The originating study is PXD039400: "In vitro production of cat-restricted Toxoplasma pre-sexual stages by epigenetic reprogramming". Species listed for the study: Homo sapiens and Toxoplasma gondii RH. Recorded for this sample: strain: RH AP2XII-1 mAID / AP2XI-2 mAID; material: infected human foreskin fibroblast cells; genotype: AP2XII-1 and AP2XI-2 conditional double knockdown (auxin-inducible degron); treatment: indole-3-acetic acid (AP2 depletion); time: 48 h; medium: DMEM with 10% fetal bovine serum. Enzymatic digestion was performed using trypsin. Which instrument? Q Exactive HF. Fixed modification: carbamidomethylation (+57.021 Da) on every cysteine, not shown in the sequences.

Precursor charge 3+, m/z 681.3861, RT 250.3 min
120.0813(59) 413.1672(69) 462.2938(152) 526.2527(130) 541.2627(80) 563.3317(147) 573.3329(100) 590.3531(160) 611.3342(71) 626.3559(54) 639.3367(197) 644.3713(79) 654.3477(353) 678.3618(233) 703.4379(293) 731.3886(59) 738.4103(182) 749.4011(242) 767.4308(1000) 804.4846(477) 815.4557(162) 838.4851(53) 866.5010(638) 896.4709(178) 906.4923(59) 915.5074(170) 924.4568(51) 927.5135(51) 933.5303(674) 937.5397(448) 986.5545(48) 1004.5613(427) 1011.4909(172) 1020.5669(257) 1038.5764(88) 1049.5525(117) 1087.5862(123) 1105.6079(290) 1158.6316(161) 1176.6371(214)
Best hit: KPGEEILVATAETLQTTLK - high, 99%
PTMs: none
Chemical formula: C90H156N22O31
Matched intensity: 70%
Backbone bonds with an ion: 11 of 18
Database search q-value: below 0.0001
Protein: Transmembrane protein (TGRH88_037470, A0A7J6K7B8)
Position in protein: 386-404
Taxon: Toxoplasma gondii
Measured neutral mass: 2041.136 Da
Residues whose order the peaks leave open: K1-E5, T16-K19
Annotated peaks: y4 at 462.2938; y5 at 590.3531; y6 at 703.4379; y7 at 804.4846; y8 at 933.5303; y9 at 1004.5613; y10 at 1105.6079; b5 at 541.2627; b6 at 654.3477; b7 at 767.4308; b8 at 866.5010; b9 at 937.5397; b10 at 1038.5764; y9-H2O at 986.5545; y11-H2O at 1158.6316; b10-H2O at 1020.5669; a6 at 626.3559; internal PGEE at 413.1672; internal PGEEI at 526.2527; internal PGEEIL at 639.3367